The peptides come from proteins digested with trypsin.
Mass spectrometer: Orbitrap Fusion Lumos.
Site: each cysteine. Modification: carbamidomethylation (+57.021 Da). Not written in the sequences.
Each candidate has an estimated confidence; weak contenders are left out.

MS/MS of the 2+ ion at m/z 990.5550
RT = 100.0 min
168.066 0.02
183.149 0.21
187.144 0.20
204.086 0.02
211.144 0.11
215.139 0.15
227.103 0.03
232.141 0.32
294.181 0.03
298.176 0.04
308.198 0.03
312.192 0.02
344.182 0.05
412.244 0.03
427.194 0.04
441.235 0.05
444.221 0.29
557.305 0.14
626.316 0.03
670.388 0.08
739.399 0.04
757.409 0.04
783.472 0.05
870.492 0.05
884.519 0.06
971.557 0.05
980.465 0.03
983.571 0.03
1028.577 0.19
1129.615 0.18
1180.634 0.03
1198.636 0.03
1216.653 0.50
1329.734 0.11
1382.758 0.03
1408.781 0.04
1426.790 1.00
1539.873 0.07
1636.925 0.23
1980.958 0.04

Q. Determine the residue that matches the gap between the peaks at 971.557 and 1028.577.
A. They sit 57.020 apart, and that matches glycine (G) (residue mass 57.021).

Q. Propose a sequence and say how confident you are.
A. TLEPLPISTGSTLIIPDGR
Reliability: confident, 99%
Next best: -

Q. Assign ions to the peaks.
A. 232.141 [y2], 444.221 [y4], 557.305 [y5], 670.388 [y6], 783.472 [y7], 884.519 [y8], 971.557 [y9], 1028.577 [y10], 1129.615 [y11], 1216.653 [y12], 1329.734 [y13], 1426.790 [y14], 1539.873 [y15], 1636.925 [y16], 215.139 [b2], 344.182 [b3], 441.235 [b4], 427.194 [y4-NH3], 1198.636 [y12-H2O], 1408.781 [y14-H2O], 187.144 [a2], 183.149 [PL-CO internal], 211.144 [PL internal], 227.103 [EP internal], 298.176 [PIS internal], 308.198 [PLP internal]

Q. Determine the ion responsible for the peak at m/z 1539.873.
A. m/z 1539.873 is due to y15, that is, the last 15 residues (LPISTGSTLIIPDGR), charge 1+.